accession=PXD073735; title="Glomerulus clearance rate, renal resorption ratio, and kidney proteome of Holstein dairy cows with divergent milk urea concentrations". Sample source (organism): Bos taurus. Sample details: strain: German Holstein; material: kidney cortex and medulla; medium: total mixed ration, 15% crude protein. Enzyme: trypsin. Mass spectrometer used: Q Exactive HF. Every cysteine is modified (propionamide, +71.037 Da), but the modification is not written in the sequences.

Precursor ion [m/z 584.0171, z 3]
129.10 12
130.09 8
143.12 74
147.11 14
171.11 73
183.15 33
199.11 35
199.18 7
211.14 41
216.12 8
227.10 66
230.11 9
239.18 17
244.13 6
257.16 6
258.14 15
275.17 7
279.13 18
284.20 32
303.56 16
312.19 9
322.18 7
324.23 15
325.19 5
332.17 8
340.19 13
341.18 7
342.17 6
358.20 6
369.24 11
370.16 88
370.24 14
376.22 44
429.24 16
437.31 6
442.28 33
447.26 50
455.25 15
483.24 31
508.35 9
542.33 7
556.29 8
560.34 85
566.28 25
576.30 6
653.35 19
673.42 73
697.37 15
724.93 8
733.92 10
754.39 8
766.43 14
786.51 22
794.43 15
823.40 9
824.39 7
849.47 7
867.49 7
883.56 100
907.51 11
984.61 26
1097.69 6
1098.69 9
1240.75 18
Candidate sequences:
1. GLLPEE(+14.02)LTPLILATQK (60%)
2. GLLPE(+14.02)ELTPLILATQK (25%)
These differ only in where the modification sits.
From protein: Electron transfer flavoprotein subunit alpha, mitochondrial (ETFA, Q2KJE4)
Location: 86-101
Measured neutral mass: 1749.029 Da
Fragment ions (top candidate):
- y8, 883.56
- int(PEE(+14.02)), 370.16
- y5, 560.34
- a2, 143.12
- y6, 673.42
- b2, 171.11
- int(PE), 227.10
- y4, 447.26
- y3, 376.22
- int(LP), 211.14
- int(TP), 199.11
- y8++, 442.28
- int(LP-CO), 183.15
- b3, 284.20
- int(LPEE(+14.02)), 483.24
- y9, 984.61
- y7, 786.51
- b6, 653.35
- y11, 1240.75
- y4-H2O, 429.24
- y2-NH3, 258.14
- int(E(+14.02)LTP), 455.25
- int(LLP), 324.23
- y1, 147.11
- b7, 766.43
- int(LPE), 340.19
- y1-H2O, 129.10
- y13++, 733.92
- int(LTP), 312.19
- int(TQ), 230.11
- y1-NH3, 130.09
- y13-H2O++, 724.93
- b8-H2O, 849.47
- y5-H2O, 542.33
- y2, 275.17
- int(LPE-H2O), 322.18
- y10, 1097.69
- int(PLIL), 437.31
- y2-H2O, 257.16
- int(E(+14.02)LT), 358.20